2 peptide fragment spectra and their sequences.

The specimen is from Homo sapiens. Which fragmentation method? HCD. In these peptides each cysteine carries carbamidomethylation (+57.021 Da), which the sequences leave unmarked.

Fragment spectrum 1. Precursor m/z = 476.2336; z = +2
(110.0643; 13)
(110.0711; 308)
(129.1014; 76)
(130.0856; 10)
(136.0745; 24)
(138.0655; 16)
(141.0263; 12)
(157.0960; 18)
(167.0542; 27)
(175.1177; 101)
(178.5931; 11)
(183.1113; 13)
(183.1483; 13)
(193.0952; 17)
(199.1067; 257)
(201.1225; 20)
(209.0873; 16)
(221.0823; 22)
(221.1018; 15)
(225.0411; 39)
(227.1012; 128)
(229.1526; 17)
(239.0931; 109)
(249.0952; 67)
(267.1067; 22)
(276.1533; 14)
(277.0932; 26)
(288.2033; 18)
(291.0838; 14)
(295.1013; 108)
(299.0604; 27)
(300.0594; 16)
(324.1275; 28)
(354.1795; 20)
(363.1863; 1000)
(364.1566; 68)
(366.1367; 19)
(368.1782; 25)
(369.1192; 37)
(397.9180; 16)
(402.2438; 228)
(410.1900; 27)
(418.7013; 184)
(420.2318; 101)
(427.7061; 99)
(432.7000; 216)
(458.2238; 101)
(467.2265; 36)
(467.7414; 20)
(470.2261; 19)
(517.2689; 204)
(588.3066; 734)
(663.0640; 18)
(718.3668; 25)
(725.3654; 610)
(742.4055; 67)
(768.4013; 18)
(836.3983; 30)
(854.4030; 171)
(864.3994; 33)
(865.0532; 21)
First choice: PEHADNLR (high, 99%)
Modified residues: none
Protein: Neutral alpha-glucosidase AB (GANAB, Q14697)
Position in protein: 260-267
Precursor neutral mass: 950.453 Da
Stretches of unproven order: none
Peak identities:
| m/z | ion |
|---|---|
| 110.0711 | H immonium |
| 175.1177 | y1 |
| 199.1067 | a2 |
| 227.1012 | b2 |
| 249.0952 | int EH-H2O |
| 267.1067 | int EH |
| 288.2033 | y2 |
| 324.1275 | int HAD |
| 354.1795 | y6-H2O++ |
| 363.1863 | y6++ |
| 364.1566 | b3 |
| 402.2438 | y3 |
| 418.7013 | y7-H2O++ |
| 427.7061 | y7++ |
| 467.2265 | p-H2O++ |
| 517.2689 | y4 |
| 588.3066 | y5 |
| 725.3654 | y6 |
| 836.3983 | y7-H2O |
| 854.4030 | y7 |

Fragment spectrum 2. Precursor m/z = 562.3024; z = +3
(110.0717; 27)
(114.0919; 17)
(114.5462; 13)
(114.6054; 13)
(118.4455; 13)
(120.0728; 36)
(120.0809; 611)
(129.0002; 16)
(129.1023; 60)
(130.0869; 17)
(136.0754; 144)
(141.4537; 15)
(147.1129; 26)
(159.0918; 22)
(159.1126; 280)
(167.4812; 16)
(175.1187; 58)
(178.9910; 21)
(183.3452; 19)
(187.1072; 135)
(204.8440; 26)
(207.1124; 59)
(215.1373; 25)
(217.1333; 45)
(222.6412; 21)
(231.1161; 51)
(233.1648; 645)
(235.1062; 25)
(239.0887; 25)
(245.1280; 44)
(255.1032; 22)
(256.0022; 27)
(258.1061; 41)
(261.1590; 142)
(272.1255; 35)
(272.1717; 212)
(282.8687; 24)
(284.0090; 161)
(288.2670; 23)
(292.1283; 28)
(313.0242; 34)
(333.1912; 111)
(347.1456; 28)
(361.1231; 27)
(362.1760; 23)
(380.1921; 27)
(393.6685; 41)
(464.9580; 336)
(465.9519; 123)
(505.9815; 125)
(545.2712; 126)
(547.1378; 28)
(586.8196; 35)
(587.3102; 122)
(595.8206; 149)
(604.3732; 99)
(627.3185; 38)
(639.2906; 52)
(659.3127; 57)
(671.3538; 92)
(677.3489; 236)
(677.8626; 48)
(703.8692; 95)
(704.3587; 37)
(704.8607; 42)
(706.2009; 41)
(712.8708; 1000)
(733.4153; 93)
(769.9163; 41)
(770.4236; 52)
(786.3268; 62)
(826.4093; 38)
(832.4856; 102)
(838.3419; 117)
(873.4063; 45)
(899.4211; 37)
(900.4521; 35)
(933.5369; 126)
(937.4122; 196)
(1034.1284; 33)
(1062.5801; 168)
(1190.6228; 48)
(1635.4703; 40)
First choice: FIAYQETVEKRLTS (high, 99%)
Modified residues: none
Protein: HEAT repeat-containing protein 3 (HEATR3, Q7Z4Q2)
Position in protein: 667-680
Precursor neutral mass: 1683.885 Da
Stretches of unproven order: F1-I2, K10-S14
Peak identities:
| m/z | ion |
|---|---|
| 120.0809 | F immonium |
| 136.0754 | Y immonium |
| 207.1124 | int AY-CO |
| 215.1373 | int LT |
| 233.1648 | a2 |
| 235.1062 | int AY |
| 258.1061 | int QE |
| 261.1590 | b2 |
| 292.1283 | int YQ |
| 586.8196 | y10-H2O++ |
| 587.3102 | y10-NH3++ |
| 595.8206 | y10++ |
| 604.3732 | y5 |
| 677.3489 | y11++ |
| 703.8692 | y12-H2O++ |
| 704.3587 | y12-NH3++ |
| 704.8607 | y12-NH3++ isotope |
| 712.8708 | y12++ |
| 733.4153 | y6 |
| 832.4856 | y7 |
| 933.5369 | y8 |
| 1062.5801 | y9 |
| 1190.6228 | y10 |